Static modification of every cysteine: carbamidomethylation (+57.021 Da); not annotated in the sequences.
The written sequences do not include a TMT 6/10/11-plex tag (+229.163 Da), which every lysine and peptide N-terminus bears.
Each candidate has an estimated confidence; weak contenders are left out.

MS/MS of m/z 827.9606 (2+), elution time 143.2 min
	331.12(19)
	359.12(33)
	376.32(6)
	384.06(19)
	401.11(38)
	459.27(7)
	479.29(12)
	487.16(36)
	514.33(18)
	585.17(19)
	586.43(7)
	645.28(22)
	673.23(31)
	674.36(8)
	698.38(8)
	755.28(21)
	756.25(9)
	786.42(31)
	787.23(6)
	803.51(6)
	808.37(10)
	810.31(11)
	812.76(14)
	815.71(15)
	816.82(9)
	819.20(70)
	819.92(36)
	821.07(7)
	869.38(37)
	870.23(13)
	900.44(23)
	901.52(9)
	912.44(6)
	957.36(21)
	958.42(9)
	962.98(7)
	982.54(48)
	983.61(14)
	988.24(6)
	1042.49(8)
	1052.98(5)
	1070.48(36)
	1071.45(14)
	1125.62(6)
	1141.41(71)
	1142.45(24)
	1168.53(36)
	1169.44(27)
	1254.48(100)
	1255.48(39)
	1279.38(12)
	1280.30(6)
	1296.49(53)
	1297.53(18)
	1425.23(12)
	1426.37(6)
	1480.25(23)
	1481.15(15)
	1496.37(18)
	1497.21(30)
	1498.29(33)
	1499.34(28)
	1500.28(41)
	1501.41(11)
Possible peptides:
* EQWLNGLALPER | very high
Formula: C72[13C]4H120N19[15N]O21 | Calculated mass: 1653.9041 Da | Error: +1.5 ppm | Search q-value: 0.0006 | Neutral mass: 1653.907 Da | Order not shown by the fragments: P10-R12
Matched peaks:
mz,ion
401.11,y(3)
514.33,y(4)
585.17,y(5)
698.38,y(6)
755.28,y(7)
869.38,y(8)
982.54,y(9)
1168.53,y(10)
1296.49,y(11)
359.12,b(1)
487.16,b(2)
673.23,b(3)
786.42,b(4)
900.44,b(5)
957.36,b(6)
1070.48,b(7)
1141.41,b(8)
1254.48,b(9)
384.06,y(3)-NH3
331.12,a(1)
459.27,a(2)
645.28,a(3)
1042.49,a(7)
819.20,parent-H2O²⁺
819.92,parent-NH3²⁺
674.36,b(3) 13C
756.25,y(7) 13C
787.23,b(4) 13C
870.23,y(8) 13C
901.52,b(5) 13C
958.42,b(6) 13C
983.61,y(9) 13C
1071.45,b(7) 13C
1142.45,b(8) 13C
1169.44,y(10) 13C
1255.48,b(9) 13C
1297.53,y(11) 13C

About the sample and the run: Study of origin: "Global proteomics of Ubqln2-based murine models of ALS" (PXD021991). Species in the dataset: Homo sapiens and Mus musculus. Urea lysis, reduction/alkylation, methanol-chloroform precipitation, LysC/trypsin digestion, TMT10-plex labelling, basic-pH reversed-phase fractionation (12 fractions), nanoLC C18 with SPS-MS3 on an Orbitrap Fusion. Enzyme used for proteolysis: trypsin. Fragmentation method: CID. Fragment m/z values are accurate only to about 0.5.